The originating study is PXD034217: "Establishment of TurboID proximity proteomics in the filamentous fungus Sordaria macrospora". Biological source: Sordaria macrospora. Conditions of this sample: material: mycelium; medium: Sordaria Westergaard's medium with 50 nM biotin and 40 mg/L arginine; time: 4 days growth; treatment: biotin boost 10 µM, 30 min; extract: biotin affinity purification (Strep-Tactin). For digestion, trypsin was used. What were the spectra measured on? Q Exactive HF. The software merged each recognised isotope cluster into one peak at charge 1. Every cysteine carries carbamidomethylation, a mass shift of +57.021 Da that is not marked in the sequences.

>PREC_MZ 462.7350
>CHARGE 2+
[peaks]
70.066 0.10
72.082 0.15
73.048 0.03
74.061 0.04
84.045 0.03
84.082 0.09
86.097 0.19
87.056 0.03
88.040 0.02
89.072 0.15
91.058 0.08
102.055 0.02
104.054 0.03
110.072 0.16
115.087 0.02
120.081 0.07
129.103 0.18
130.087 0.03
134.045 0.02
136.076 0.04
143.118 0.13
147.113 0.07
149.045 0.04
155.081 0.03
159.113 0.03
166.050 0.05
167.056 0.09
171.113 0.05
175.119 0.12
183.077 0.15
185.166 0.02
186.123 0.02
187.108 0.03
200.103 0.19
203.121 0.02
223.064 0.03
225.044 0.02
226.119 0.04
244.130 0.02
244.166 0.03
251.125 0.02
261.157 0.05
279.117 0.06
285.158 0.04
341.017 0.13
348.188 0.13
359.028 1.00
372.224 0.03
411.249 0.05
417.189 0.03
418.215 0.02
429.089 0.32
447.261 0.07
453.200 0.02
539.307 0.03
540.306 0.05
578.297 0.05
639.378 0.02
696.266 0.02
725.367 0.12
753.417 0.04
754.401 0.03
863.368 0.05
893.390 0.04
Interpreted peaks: 147.113 y_1+ +K, 261.157 y_2+ +N, 348.188 y_3+ +S, 447.261 y_4+ +V, 578.297 y_5+ +M, 725.367 y_6+ +F, 200.103 b_2+ +AQ, 129.103 y_1-H2O+, 130.087 y_1-NH3+, 244.130 y_2-NH3+, 418.215 y_7-H2O++, 183.077 b_2-NH3+, 72.082 immonium V, 84.045 immonium Q-NH3, 84.082 immonium K-NH3, 87.056 immonium N, 104.054 immonium M, 120.081 immonium F
Best hit: AQFMVSNK (secure, 99%)
Calculated monoisotopic mass: 923.4535 Da; Matched intensity: 29%; Cleavages seen: 6 of 7; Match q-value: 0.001; Organism: Sordaria macrospora; Precursor neutral mass: 923.455 Da; Peptide ends: one end was not made by the enzyme; Order taken from the database: A1-Q2